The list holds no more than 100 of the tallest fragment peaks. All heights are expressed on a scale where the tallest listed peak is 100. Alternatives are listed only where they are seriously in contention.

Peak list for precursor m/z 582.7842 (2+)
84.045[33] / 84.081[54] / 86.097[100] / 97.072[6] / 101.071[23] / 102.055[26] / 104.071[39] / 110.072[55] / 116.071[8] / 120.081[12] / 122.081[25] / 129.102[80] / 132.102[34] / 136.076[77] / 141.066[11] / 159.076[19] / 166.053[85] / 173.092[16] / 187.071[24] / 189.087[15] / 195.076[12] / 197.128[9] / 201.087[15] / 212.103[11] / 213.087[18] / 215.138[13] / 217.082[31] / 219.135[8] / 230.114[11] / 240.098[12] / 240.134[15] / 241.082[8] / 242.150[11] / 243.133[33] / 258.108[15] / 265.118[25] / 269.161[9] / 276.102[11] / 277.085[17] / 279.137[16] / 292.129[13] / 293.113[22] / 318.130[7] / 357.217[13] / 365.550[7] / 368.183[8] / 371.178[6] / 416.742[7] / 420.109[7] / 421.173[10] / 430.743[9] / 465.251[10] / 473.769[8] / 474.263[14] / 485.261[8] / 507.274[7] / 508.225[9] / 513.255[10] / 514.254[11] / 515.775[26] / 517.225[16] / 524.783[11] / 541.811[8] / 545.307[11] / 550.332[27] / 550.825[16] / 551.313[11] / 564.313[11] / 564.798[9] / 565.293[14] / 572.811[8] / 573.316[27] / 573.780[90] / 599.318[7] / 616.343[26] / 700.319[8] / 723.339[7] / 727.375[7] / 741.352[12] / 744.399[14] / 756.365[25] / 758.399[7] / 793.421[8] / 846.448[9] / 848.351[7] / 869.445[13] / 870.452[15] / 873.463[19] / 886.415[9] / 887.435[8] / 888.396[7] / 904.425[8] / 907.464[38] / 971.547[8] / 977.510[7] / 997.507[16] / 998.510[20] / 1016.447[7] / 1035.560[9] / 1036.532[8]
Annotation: {"immonium L/I": 86.097, "precursor-H2O++": 573.780, "immonium Y": 136.076, "y(7)": 907.464, "y(1)": 132.102, "y(2)-NH3": 243.133, "immonium E-H2O": 84.045, "y(5)": 616.343, "immonium E": 102.055, "a(1)": 101.071, "b(2)": 258.108, "y(6)": 744.399, "b(2)-H2O": 240.098, "a(2)": 230.114, "y(2)-H2O": 242.150, "y(4)": 545.307, "b(3)": 421.173, "b(2)-NH3": 241.082, "b(8)-NH3": 1016.447, "y(5)-NH3": 599.318, "y(6)-NH3": 727.375}
Likeliest peptide: QEYQAREQL
Chance of being right: 99%
Modified residues: none
Molecular formula: C49H77N15O18
Precursor mass error: -2.8 ppm
Share of listed intensity explained: 32%
Backbone bonds with an ion: 5 of 8
Protein's organism: Homo sapiens
Observed mass: 1163.554 Da
Order taken from the database: Q1-E2, R6-Q8

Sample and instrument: The analysed material came from Homo sapiens. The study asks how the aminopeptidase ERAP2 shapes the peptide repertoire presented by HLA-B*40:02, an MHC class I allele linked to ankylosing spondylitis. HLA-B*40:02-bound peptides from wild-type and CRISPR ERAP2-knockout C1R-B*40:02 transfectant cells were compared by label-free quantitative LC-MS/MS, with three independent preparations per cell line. Sample details: strain: HMy2.C1R transfected with HLA-B*40:02; material: B lymphoblastoid cells; extract: HLA class I-bound peptides (W6/32 immunoaffinity, acid elution). Take into account that no protease digestion was applied to these peptides. Instrument: Q Exactive, HCD.